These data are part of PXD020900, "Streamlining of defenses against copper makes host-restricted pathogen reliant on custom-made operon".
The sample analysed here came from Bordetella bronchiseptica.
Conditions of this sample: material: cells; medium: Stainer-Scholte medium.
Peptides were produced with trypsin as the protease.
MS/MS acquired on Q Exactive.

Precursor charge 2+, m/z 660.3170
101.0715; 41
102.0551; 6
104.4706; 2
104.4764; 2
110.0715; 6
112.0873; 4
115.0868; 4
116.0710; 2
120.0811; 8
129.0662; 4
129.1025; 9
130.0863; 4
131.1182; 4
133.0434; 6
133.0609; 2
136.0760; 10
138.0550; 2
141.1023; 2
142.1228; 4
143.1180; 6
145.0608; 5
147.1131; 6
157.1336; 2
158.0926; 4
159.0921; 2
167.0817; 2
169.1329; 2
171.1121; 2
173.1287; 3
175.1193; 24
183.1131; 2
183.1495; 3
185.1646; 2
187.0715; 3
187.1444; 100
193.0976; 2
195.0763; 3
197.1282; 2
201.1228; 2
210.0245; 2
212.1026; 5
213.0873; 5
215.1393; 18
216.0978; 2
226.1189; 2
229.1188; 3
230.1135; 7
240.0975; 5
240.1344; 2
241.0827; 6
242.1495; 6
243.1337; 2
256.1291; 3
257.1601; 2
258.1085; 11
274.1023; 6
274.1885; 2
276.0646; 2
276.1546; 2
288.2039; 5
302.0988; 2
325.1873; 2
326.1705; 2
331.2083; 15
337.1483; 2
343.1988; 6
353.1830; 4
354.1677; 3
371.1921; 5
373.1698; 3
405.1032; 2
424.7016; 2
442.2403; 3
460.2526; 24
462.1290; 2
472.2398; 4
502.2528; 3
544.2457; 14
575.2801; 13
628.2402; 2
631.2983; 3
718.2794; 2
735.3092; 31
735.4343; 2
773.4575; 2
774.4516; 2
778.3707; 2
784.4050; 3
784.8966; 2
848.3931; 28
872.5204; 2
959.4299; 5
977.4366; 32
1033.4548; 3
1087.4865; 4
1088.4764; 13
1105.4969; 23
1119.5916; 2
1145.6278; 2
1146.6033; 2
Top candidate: TLQELC[+57.0215]DEGVR, probability 99%
Mods: carbamidomethylation on C6 | Monoisotopic mass: 1318.6187 Da | Error: +0.6 ppm | Share of listed intensity explained: 72% | Species: Bordetella bronchiseptica | Neutral mass: 1318.619 Da | Order not fixed by the main ion series: T1-L2
Annotated peaks:
187.14: a2
101.07: immonium Q
977.44: y8
735.31: y6
848.39: y7
460.25: y4
175.12: y1
1105.50: y9
215.14: b2
331.21: y3
544.25: y9-H2O²⁺
575.28: y5
1088.48: y9-NH3
258.11: int(QE)
230.11: int(QE-CO)
343.20: b3
102.06: immonium E
242.15: int(LQ)
133.04: immonium C(cam)
240.10: int(QE-H2O)
959.43: y8-H2O
371.19: int(LQE)
158.09: y1-NH3
1087.49: y9-H2O
112.09: immonium R-NH3
353.18: int(LQE-H2O)
472.24: b4
187.07: int(EG)
442.24: y4-H2O
325.19: b3-H2O
274.19: y2
197.13: b2-H2O
276.06: int(C[+57.0215]D)
424.70: y7²⁺
326.17: b3-NH3
302.10: int(DEG)
257.16: y2-NH3
718.28: y6-NH3
462.13: int(C[+57.0215]DEG)
243.13: int(EL)